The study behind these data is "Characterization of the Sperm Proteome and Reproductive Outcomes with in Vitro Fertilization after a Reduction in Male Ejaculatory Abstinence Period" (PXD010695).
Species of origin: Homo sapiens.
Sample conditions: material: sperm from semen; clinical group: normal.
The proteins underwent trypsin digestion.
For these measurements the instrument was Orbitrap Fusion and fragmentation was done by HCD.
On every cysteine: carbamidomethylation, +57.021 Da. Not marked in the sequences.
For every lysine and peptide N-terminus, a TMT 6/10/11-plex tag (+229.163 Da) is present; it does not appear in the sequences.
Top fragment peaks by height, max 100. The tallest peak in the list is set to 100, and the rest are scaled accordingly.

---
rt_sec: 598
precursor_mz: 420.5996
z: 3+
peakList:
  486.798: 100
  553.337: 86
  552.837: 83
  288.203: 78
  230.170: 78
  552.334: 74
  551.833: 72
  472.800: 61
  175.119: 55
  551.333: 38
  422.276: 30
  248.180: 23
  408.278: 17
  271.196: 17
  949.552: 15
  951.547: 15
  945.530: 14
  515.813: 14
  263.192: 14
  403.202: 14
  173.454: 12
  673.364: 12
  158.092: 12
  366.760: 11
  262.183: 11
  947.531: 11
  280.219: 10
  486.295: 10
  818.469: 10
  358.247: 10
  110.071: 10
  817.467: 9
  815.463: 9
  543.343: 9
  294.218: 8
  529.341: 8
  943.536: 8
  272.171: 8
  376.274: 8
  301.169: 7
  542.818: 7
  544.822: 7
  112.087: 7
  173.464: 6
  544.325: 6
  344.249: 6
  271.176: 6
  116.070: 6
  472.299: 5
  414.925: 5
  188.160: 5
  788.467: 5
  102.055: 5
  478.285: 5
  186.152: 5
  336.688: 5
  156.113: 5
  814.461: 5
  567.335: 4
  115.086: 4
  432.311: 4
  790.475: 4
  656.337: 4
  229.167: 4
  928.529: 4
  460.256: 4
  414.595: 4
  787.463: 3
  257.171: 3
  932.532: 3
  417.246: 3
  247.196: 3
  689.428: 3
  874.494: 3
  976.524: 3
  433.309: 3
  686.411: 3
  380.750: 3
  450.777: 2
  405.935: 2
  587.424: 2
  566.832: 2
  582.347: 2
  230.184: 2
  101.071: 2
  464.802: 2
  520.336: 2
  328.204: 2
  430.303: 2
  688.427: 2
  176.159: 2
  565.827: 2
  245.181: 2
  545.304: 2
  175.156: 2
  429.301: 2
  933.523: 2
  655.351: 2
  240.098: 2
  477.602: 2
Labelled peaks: 486.798 -> b5++, 288.203 -> y2, 230.170 -> tag ion, 175.119 -> y1, 422.276 -> b4++, 673.364 -> y6, 158.092 -> y1-NH3, 358.247 -> b3++, 543.343 -> b6++, 294.218 -> b1++, 112.087 -> immonium R-NH3, 271.176 -> y2-NH3, 414.925 -> prec-NH3+++, 102.055 -> immonium E, 478.285 -> b5-NH3++, 656.337 -> y6-NH3, 414.595 -> prec-H2O+++, 417.246 -> y3, 587.424 -> b1, 101.071 -> immonium Q, 545.304 -> y4, 655.351 -> y6-H2O
Top candidate: KAGQELR
Posterior probability: 0.85
Mods: only the fixed ones
Molecular formula: C49[13C]8H100N14[15N]2O15
Calculated monoisotopic mass: 1258.7763 Da
Precursor mass error: +0.5 ppm
Share of listed intensity explained: 34%
Bonds covered: 5 of 6
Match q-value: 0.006
Protein: Protein limb expression 1 homolog (LIX1, Q8N485)
Position in protein: 237-243
Species: Homo sapiens
Precursor neutral mass: 1258.777 Da
Residues the ladder does not order: A2-G3